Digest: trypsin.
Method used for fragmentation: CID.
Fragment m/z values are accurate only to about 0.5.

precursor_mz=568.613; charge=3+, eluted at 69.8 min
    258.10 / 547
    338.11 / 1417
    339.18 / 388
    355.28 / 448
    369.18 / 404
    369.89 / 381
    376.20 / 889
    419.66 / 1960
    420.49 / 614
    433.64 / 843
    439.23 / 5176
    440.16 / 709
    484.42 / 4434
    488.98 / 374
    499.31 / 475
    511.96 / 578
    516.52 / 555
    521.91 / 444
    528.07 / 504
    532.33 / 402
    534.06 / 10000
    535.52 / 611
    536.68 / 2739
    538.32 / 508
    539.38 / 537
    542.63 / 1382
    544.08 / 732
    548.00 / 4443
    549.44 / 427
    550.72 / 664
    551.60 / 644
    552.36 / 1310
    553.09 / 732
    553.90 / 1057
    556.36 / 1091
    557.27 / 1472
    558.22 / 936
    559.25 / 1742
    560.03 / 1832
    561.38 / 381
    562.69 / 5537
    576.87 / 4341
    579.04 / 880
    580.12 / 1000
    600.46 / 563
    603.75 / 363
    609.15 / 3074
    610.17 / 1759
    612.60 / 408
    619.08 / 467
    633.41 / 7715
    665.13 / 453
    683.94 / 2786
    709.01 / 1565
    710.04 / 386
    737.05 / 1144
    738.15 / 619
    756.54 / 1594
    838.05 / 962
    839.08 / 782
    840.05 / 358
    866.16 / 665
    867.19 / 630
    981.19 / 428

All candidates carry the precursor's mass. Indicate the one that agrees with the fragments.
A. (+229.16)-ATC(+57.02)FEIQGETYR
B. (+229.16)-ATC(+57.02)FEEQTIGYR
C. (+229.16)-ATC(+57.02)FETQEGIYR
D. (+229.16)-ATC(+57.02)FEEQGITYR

Choice D ((+229.16)-ATC(+57.02)FEEQGITYR).

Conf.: 0.99
Assignments: 338.11: y2, 369.18: y6++, 419.66: b5++, 433.64: y7++, 439.23: y3, 440.16: y3 iso1, 484.42: b6++, 534.06: a3, 548.00: b7++, 552.36: y4, 562.69: prec-H2O+++, 576.87: b8++, 609.15: y5, 633.41: b9++, 683.94: b10++, 709.01: b4, 710.04: b4 iso1, 737.05: y6, 738.15: y6 iso1, 756.54: b11-H2O++, 838.05: b5